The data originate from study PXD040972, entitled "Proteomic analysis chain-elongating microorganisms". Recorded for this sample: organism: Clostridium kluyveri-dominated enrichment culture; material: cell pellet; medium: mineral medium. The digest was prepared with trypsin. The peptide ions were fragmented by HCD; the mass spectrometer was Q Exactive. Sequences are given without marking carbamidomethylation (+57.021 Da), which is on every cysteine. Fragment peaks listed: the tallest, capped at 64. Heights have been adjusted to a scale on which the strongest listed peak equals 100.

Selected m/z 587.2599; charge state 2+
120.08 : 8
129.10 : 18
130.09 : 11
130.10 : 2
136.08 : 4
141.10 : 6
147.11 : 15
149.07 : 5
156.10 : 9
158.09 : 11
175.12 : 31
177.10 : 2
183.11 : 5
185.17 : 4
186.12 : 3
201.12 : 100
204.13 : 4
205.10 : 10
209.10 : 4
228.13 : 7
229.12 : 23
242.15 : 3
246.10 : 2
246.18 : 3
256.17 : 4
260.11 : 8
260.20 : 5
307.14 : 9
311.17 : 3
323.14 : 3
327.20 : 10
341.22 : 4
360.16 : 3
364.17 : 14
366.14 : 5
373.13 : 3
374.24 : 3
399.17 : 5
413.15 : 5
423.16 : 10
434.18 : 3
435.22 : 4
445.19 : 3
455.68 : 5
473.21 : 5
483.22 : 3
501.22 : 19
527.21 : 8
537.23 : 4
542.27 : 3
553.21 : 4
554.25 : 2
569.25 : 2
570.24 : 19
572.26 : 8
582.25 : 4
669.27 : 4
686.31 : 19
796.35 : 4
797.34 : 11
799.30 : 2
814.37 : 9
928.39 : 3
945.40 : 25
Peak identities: y1 +K = 147.11; y2 +C = 307.14; y3 +G = 364.17; y4 +H = 501.22; y5 +A = 572.26; y6 +N = 686.31; y7 +Q = 814.37; y8 +M = 945.40; y8^2 = 473.21; b2 +DI = 229.12; b3 +M = 360.16; y1-H2O = 129.10; y1-NH3 = 130.09; y6-NH3 = 669.27; y7-NH3 = 797.34; y7-NH3^2 = 399.17; a2 = 201.12; internal AH = 209.10; internal MQ = 260.11; internal MQNA = 445.19
Proposed peptides:
  DIMQNAHGCK	99%
Molecular formula: C46H76N16O16S2
Monoisotopic mass: 1172.5067 Da
Matched intensity: 56%
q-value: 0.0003
Neutral mass: 1172.505 Da